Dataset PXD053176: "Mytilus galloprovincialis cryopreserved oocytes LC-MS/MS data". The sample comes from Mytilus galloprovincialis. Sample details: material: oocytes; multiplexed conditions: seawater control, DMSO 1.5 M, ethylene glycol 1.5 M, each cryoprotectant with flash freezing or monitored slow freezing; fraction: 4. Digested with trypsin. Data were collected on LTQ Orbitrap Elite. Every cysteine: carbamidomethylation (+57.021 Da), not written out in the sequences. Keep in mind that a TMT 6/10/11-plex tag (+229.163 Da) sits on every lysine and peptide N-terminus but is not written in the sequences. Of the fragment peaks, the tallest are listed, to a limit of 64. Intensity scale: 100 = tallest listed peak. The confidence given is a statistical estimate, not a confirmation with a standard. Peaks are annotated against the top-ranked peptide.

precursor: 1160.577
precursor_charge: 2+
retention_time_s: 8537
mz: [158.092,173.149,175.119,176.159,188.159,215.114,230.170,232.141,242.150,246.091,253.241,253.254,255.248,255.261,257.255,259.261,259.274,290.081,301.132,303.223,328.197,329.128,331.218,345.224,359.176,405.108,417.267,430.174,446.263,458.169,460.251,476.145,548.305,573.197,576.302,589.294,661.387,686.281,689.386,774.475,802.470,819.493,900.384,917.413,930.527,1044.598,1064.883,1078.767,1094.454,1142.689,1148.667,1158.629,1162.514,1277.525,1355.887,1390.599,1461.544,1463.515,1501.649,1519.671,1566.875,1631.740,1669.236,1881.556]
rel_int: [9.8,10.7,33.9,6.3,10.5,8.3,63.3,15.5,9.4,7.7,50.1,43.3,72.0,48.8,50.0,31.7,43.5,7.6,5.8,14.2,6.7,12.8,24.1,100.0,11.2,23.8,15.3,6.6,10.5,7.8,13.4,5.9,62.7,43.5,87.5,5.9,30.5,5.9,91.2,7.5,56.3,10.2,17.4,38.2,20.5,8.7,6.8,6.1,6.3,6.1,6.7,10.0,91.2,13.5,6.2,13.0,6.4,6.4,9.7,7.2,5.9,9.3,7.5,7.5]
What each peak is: 175.119 [y1 +R] | 232.141 [y2 +G] | 345.224 [y3 +I] | 460.251 [y4 +D] | 589.294 [y5 +E] | 917.413 [y8 +PAC] | 1162.514 [y11 +GST] | 331.218 [b1 +T] | 576.302 [b3 +NM] | 689.386 [b4 +L] | 802.470 [b5 +L] | 930.527 [b6 +Q] | 1158.629 [b8 +LD] | 158.092 [y1-NH3] | 215.114 [y2-NH3] | 328.197 [y3-NH3] | 900.384 [y8-NH3] | 1501.649 [y14-NH3] | 303.223 [a1] | 417.267 [a2] | 548.305 [a3] | 661.387 [a4] | 774.475 [a5] | 242.150 [internal-LQ] | 246.091 [internal-NM] | 290.081 [internal-CE] | 329.128 [internal-PAC] | 359.176 [internal-NML] | 405.108 [internal-CED] | 430.174 [internal-TPAC] | 458.169 [internal-PACE] | 476.145 [internal-ACED] | 573.197 [internal-PACED] | 686.281 [internal-PACEDI] | 230.170 [intact tag]
What it could be:
* TNMLLQLDGSTPACEDIGR (near certain)
Molecular formula: C93[13C]4H163N26[15N]O34S2; Intensity explained: 65%; Bond coverage: 12 of 18; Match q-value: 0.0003